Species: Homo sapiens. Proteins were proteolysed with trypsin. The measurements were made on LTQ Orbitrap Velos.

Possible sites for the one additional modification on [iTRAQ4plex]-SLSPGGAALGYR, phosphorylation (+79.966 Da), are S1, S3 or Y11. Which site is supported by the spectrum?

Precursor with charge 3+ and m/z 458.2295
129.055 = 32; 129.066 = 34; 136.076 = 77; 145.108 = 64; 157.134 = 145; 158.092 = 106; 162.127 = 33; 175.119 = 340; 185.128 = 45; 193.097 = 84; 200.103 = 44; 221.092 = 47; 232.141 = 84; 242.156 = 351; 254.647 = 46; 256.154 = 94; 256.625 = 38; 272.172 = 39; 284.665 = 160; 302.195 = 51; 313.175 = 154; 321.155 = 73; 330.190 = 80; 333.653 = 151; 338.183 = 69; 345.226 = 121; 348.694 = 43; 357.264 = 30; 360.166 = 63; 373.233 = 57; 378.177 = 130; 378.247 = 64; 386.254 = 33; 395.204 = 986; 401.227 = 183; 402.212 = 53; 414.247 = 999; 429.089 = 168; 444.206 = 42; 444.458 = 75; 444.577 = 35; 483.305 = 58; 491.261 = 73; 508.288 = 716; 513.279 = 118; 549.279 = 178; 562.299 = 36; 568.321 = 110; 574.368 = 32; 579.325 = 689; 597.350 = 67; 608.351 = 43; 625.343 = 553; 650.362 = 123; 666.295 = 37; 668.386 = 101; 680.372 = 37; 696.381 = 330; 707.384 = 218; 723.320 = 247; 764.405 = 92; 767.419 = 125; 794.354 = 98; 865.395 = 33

With the modification on S3 there is a fit to b1 at 232.141 and b2 at 345.226; with it on S1 there is not. A fit to y3 at 395.204, y4 at 508.288 and y5 at 579.325 is obtained with S3 and not with Y11. S3 is the site: [iTRAQ4plex]-SLS[Phospho]PGGAALGYR.

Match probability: 0.99
Fragment matches:
129.066 → internal GA
136.076 → Y immonium
145.108 → whole tag
157.134 → internal AL-CO
158.092 → y1-NH3
175.119 → y1
185.128 → internal AL
193.097 → internal GY-CO
200.103 → internal GAA
221.092 → internal GY
232.141 → b1
254.647 → y4^2
321.155 → y2-NH3
338.183 → y2
345.226 → b2
378.177 → y3-NH3
395.204 → y3
414.247 → b3-H3PO4
491.261 → y4-NH3
508.288 → y4
562.299 → y5-NH3
568.321 → b5-H3PO4
579.325 → y5
625.343 → b6-H3PO4
650.362 → y6
666.295 → b5
696.381 → b7-H3PO4
707.384 → y7
723.320 → b6
764.405 → y8
767.419 → b8-H3PO4
794.354 → b7
865.395 → b8